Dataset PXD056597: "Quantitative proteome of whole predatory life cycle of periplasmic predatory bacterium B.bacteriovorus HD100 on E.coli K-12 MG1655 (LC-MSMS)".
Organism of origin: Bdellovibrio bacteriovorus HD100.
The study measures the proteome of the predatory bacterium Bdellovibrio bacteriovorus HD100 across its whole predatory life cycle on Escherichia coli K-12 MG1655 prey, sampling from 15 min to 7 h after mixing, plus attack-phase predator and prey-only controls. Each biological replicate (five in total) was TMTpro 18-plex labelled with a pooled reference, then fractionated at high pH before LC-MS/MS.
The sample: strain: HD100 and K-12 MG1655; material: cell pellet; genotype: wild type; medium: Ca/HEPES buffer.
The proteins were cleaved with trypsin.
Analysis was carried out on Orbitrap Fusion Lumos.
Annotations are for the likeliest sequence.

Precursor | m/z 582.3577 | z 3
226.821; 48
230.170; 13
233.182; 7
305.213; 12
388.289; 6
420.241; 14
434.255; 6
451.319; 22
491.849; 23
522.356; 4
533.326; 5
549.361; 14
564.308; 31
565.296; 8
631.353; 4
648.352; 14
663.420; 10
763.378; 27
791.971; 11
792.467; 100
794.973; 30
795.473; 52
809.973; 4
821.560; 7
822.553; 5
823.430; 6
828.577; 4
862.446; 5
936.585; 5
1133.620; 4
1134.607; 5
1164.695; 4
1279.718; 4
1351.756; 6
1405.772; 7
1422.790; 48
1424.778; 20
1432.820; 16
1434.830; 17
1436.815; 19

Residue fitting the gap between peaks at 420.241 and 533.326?
Between the peaks lies a gap of 113.085, matching leucine or isoleucine (L/I), for which the residue mass is 113.084.

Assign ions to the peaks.
305.213 is tag ion, 420.241 is b(1), 451.319 is y(1), 491.849 is y(3)^2+, 533.326 is b(2), 549.361 is y(4)^2+, 648.352 is b(3), 663.420 is y(6)^2+, 763.378 is b(4), 862.446 is b(5)

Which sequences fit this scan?
[TMTpro]-DLDDVK[TMTpro]K[TMTpro]
Confidence in the match: 99%

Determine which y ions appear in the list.
y1, y3, y4 and y6.